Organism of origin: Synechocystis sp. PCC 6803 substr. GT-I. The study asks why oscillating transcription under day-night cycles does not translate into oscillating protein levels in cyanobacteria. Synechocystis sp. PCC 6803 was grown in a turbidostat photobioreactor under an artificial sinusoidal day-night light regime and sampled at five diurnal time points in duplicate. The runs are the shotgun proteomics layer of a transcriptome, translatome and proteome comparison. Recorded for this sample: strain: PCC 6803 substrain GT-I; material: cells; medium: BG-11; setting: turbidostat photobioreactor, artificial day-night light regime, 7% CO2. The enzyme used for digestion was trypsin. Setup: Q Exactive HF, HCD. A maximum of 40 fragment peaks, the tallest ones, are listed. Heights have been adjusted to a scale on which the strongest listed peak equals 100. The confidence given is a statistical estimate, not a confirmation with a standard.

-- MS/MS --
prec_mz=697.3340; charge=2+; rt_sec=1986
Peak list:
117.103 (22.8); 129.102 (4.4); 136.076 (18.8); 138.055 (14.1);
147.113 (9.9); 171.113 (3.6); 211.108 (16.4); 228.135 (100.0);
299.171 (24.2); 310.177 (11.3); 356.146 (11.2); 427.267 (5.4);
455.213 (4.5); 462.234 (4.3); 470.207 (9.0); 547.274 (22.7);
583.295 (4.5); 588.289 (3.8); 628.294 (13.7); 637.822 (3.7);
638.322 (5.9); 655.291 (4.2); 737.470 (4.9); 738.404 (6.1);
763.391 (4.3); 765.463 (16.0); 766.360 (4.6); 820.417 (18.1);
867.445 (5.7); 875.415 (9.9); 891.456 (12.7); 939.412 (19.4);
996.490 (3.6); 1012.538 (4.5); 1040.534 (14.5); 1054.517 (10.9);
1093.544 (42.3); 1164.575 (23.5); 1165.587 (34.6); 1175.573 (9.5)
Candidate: GLAGGVPIGAM(ox)M(ox)C(cam)K - 90%
PTMs: oxidation on M11, oxidation on M12 and carbamidomethylation on C13; Elemental formula: C57H100N16O18S3; Calculated mass: 1392.6564 Da; Mass error: -2.1 ppm; Matched intensity: 14%; Bonds covered: 4 of 13; Protein: Acetylornithine aminotransferase (argD, P73133)
Annotation: {"y(1)-H2O": 129.102, "y(1)": 147.113, "b(2)": 171.113, "b(4)": 299.171, "y(8)++": 470.207, "y(8)-CH4SO": 875.415, "y(8)": 939.412}